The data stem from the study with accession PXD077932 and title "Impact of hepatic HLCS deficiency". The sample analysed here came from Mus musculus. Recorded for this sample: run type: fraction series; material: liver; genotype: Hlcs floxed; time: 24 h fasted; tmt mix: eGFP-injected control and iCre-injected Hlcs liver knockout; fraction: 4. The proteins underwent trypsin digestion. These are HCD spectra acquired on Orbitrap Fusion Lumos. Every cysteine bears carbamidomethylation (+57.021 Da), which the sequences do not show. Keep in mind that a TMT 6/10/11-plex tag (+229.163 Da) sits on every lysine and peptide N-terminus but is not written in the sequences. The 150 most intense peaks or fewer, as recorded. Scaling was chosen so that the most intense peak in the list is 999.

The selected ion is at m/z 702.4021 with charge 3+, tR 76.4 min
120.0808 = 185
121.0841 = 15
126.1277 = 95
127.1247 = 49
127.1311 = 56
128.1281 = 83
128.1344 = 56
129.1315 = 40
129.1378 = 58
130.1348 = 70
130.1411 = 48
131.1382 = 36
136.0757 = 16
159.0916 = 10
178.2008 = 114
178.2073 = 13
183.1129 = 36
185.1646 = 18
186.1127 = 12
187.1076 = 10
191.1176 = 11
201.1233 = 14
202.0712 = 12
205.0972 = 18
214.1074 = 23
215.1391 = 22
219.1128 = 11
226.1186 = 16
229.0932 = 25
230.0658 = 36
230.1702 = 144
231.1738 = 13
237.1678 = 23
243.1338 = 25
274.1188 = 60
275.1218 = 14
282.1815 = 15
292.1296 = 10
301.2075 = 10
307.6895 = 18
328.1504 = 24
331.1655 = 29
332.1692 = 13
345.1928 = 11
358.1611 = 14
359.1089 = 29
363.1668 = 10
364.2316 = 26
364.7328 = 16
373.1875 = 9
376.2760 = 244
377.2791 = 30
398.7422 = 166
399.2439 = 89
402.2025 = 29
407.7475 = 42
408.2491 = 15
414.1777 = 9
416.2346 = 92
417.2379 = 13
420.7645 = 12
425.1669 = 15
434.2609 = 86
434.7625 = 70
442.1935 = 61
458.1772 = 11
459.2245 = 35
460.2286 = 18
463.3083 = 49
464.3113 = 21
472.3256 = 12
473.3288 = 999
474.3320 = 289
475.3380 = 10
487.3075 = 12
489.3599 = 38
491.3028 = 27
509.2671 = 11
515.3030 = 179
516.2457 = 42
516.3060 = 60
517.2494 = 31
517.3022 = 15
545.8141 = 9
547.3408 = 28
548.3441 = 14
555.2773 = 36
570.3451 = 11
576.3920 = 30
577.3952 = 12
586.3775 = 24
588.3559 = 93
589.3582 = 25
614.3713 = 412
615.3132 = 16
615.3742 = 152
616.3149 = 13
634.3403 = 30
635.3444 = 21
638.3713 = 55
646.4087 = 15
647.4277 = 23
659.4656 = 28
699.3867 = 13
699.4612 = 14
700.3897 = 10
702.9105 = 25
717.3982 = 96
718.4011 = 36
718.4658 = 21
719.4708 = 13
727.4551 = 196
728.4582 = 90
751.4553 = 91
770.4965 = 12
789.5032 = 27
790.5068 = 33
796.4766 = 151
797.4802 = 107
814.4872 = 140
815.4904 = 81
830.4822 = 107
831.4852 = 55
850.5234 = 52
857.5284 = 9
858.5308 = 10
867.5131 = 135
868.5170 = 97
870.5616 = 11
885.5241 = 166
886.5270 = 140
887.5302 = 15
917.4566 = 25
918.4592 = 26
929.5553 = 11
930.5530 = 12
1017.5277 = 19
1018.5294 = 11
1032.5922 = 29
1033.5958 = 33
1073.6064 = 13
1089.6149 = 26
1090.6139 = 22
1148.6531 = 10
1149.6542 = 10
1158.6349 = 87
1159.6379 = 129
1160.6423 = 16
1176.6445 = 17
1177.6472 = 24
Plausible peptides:
1. ADVVISAFGSVLEDPK 0.99
Modified residues: only the fixed ones; Share of listed intensity explained: 72%; Backbone bonds with an ion: 15 of 15
Marked peaks: 120.0808 imm F, 121.0841 imm F+i, 126.1277 reporter, 127.1247 reporter, 127.1311 reporter, 128.1281 reporter, 128.1344 reporter, 129.1315 reporter, 129.1378 reporter, 130.1348 reporter, 130.1411 reporter, 131.1382 reporter, 183.1129 int. IS-H2O, 187.1076 int. SV, 191.1176 int. AF-CO, 201.1233 int. IS, 205.0972 int. FG, 215.1391 int. LE-CO, 219.1128 int. AF, 230.1702 whole tag, 231.1738 whole tag+i, 237.1678 y2(2+), 243.1338 int. LE, 274.1188 int. FGS-H2O, 275.1218 int. FGS-H2O+i, 292.1296 int. FGS, 301.2075 b1, 358.1611 int. LED, 363.1668 int. SAFG, 376.2760 y1, 377.2791 y1+i, 416.2346 b2, 417.2379 b2+i, 473.3288 y2, 474.3320 y2+i, 475.3380 y2+2i, 487.3075 a3, 515.3030 b3, 516.3060 b3+i, 570.3451 y3-H2O, 586.3775 a4, 588.3559 y3, 589.3582 y3+i, 614.3713 b4, 615.3742 b4+i, 699.3867 y4-H2O, 699.4612 a5, 700.3897 y4-H2O+i, 717.3982 y4, 718.4011 y4+i, 727.4551 b5, 728.4582 b5+i, 796.4766 b6-H2O, 797.4802 b6-H2O+i, 814.4872 b6, 815.4904 b6+i, 830.4822 y5, 831.4852 y5+i, 857.5284 a7, 867.5131 b7-H2O, 868.5170 b7-H2O+i, 885.5241 b7, 886.5270 b7+i, 887.5302 b7+2i, 929.5553 y6, 930.5530 y6+i, 1032.5922 b8, 1033.5958 b8+i, 1073.6064 y8, 1089.6149 b9, 1090.6139 b9+i, 1148.6531 a10, 1149.6542 a10+i, 1158.6349 b10-H2O, 1176.6445 b10, 1177.6472 b10+i